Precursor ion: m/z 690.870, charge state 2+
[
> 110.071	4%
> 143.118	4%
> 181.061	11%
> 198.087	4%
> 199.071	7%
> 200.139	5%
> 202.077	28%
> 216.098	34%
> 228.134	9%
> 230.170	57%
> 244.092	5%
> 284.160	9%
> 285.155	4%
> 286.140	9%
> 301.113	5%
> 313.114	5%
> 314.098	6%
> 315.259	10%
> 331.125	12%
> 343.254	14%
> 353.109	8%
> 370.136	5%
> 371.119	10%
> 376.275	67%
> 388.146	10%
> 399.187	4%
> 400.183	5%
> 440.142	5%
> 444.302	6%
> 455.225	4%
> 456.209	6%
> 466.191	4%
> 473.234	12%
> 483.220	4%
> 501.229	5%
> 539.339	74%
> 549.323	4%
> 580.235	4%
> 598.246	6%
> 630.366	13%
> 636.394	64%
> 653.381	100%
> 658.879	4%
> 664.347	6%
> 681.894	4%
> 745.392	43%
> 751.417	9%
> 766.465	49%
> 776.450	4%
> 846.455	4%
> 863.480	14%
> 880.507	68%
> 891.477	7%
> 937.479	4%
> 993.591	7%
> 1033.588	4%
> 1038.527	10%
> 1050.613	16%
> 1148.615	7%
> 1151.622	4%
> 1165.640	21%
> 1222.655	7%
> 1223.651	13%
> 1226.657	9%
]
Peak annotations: 376.275 -> y1 +K[TMT6plex] | 539.339 -> y2 +Y | 653.381 -> y3 +N | 766.465 -> y4 +L | 880.507 -> y5 +N | 993.591 -> y6 +L | 1050.613 -> y7 +G | 1165.640 -> y8 +D | 216.098 -> b2 +SQ | 331.125 -> b3 +D | 388.146 -> b4 +G | 501.229 -> b5 +L | 863.480 -> y5-NH3 | 1033.588 -> y7-NH3 | 1148.615 -> y8-NH3 | 198.087 -> b2-H2O | 199.071 -> b2-NH3 | 313.114 -> b3-H2O | 314.098 -> b3-NH3 | 370.136 -> b4-H2O | 371.119 -> b4-NH3 | 483.220 -> b5-H2O | 598.246 -> b6-NH3 | 473.234 -> a5 | 200.139 -> LN-CO internal | 228.134 -> LN internal | 244.092 -> QD internal | 285.155 -> GLN internal | 286.140 -> DGL internal | 301.113 -> QDG internal | 400.183 -> DGLN internal | 230.170 -> tag ion
Match: SQDGLNLNYK[TMT6plex]
ID confidence: secure, 99%
Competing matches: n/a
Modifications: a TMT 6/10/11-plex tag on K10; Chemical formula: C57[13C]4H98N15[15N]O20; Monoisotopic mass: 1379.7248 Da; Intensity explained: 66%; Cleavages seen: 8 of 9; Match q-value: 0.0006; Order not fixed by the main ion series: S1-Q2

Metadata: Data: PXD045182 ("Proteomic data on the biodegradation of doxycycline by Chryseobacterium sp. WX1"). Organism of origin: Chryseobacterium sp. P567. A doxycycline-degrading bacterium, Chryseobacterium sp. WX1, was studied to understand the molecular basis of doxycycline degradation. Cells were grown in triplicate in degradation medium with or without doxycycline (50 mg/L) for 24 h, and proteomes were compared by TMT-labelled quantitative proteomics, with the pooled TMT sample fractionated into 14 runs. Conditions of this sample: strain: WX1; material: cells; time: 24 h; medium: doxycycline degradation medium. Proteins were subjected to digestion with trypsin. Mass spectrometer: Orbitrap Exploris 480. Fragmentation method: HCD.